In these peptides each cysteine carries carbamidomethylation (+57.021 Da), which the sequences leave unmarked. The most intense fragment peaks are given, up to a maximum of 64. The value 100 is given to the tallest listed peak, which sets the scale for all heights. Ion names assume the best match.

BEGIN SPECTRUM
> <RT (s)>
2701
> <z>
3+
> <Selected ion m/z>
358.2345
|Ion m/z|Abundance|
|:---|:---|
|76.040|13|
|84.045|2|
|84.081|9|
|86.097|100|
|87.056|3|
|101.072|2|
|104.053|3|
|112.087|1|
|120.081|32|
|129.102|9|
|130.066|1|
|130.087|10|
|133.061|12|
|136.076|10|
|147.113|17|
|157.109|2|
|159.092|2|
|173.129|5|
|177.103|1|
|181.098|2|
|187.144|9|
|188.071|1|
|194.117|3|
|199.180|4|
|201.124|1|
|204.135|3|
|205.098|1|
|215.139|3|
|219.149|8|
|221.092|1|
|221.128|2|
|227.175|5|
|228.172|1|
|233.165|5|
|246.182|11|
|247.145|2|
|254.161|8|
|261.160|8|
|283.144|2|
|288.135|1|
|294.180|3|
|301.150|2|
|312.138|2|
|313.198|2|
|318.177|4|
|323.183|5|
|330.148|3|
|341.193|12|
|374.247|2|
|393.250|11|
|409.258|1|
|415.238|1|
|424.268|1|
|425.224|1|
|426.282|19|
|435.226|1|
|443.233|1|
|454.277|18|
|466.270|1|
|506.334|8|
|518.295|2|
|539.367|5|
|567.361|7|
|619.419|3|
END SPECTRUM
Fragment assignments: L/I immonium = 86.097, F immonium = 120.081, a4 = 426.282, b4 = 454.277, y1 = 147.113, b3 = 341.193, y3 = 393.250, y2 = 246.182, y1-NH3 = 130.087, y1-H2O = 129.102, K-NH3 immonium = 84.081, b2 = 254.161, y4 = 506.334, internal IF = 261.160, internal FV-CO = 219.149, b5 = 567.361, internal SI-CO = 173.129, a5 = 539.367, b3-H2O = 323.183, internal IF-CO = 233.165, internal IL = 227.175, internal IL-CO = 199.180, y5 = 619.419, a3 = 313.198, internal FV = 247.145, internal LIF = 374.247, internal SI = 201.124, R-NH3 immonium = 112.087, y2-H2O = 228.172
Suggested sequence: RPSILIFVK (near certain)
Elemental formula: C52H89N13O11
Mass error: +1.1 ppm
Matched intensity: 76%
Neutral mass: 1071.682 Da
Order not fixed by the main ion series: R1-P2

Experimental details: Apparently 1 µg total protein injected on a Q Exactive with a 12 cm column at room temperature; acetic acid may have been used in extraction. Proteolytic enzyme: trypsin. Fragmentation was carried out by HCD.